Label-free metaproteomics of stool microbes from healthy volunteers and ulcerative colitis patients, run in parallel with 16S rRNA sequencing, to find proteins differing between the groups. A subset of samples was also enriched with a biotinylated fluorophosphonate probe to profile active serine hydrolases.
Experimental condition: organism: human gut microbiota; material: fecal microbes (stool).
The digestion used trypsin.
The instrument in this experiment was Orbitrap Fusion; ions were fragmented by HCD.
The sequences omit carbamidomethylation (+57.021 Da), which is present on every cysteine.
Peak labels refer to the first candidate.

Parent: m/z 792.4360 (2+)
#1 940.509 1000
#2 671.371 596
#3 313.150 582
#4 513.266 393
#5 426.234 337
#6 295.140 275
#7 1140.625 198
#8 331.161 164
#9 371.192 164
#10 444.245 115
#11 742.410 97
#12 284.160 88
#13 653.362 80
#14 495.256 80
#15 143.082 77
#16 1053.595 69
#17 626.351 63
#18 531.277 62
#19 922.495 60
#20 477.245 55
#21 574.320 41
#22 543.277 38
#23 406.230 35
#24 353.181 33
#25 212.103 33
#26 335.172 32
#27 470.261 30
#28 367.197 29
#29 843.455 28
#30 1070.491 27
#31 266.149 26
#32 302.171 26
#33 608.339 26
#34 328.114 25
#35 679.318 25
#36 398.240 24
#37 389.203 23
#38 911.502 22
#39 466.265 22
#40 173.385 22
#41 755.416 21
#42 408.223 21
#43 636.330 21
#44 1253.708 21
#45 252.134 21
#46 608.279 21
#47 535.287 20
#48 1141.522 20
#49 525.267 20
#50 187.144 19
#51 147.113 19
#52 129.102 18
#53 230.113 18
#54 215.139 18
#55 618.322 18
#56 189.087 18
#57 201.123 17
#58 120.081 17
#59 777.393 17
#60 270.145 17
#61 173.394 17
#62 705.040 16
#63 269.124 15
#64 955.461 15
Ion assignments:
y1: 147.113
y4: 406.230
y6: 574.320
y7: 671.371
y8: 742.410
y9: 843.455
y10: 940.509
y11: 1053.595
y12: 1140.625
y13: 1253.708
b1: 143.082
b2: 230.113
b3: 331.161
b4: 444.245
b5: 531.277
y1-H2O: 129.102
y4-NH3: 389.203
y7-H2O: 653.362
y10-H2O: 922.495
b2-H2O: 212.103
b3-H2O: 313.150
b4-H2O: 426.234
b5-H2O: 513.266
b6-H2O: 626.351
int TI-CO: 187.144
int ST: 189.087
int IS: 201.123
int TI: 215.139
int PTA-H2O: 252.134
int APP: 266.149
int PTA: 270.145
int STI-H2O: 284.160
int STI: 302.171
int PTAP: 367.197
int PPATGT: 525.267
int PTAPPA: 535.287
Peptide: [Carbamyl]-VSTISLPTAPPATGTK, probability 0.90
Modifications: carbamylation on the N-terminus | Elemental formula: C69H118N18O24 | Precursor mass error: +0.5 ppm | Share of listed intensity explained: 80% | Bonds covered: 12 of 15 | Residues the ladder does not order: P11-A12, T13-T15